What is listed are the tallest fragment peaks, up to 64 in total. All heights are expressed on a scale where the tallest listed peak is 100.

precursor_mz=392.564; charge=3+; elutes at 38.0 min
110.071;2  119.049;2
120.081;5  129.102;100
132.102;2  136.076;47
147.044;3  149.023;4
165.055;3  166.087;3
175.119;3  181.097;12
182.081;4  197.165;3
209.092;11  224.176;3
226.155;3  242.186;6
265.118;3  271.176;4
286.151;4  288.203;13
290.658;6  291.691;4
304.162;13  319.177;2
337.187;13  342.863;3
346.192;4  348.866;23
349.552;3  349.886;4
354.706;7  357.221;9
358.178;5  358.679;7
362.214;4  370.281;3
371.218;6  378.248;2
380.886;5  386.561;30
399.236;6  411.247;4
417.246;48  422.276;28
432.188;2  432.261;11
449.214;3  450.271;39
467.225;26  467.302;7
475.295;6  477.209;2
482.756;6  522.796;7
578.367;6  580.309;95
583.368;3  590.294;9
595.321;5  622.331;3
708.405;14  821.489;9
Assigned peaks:
- 132.10: y1+
- 136.08: imm. Y
- 209.09: b2-H2O+
- 226.16: internal-PK
- 242.19: internal-KL
- 271.18: y2-NH3+
- 286.15: internal-ER
- 288.20: y2+
- 290.66: y4++
- 337.19: b3-H2O+
- 346.19: y5-NH3++
- 349.55: y8+++
- 354.71: y5++
- 370.28: internal-KLK
- 371.22: b6-H2O++
- 386.56: p-H2O+++
- 399.24: y3-H2O+
- 411.25: y6++
- 417.25: y3+
- 449.21: internal-YER
- 450.27: b4-H2O+
- 475.30: y7++
- 522.80: b8++
- 578.37: b5-H2O+
- 580.31: y4+
- 708.41: y5+
- 821.49: y6+
First choice: EPKLKYERL, very high
Modifications: none
Calculated mass: 1174.6710 Da
Intensity explained: 54%
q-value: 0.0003
Taxon: Homo sapiens
Observed mass: 1174.670 Da

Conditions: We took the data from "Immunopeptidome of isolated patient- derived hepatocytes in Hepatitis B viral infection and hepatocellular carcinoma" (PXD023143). The sample comes from Homo sapiens. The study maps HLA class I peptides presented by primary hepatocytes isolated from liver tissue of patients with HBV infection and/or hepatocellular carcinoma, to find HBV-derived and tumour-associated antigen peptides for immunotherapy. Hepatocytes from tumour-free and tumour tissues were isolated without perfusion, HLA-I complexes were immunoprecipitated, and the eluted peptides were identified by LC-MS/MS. Sample conditions: extract: HLA-I bound peptides (immunoprecipitation). The peptides went into the measurement without being digested by a protease. Fragmentation was carried out by HCD, with Orbitrap Fusion Lumos as the instrument.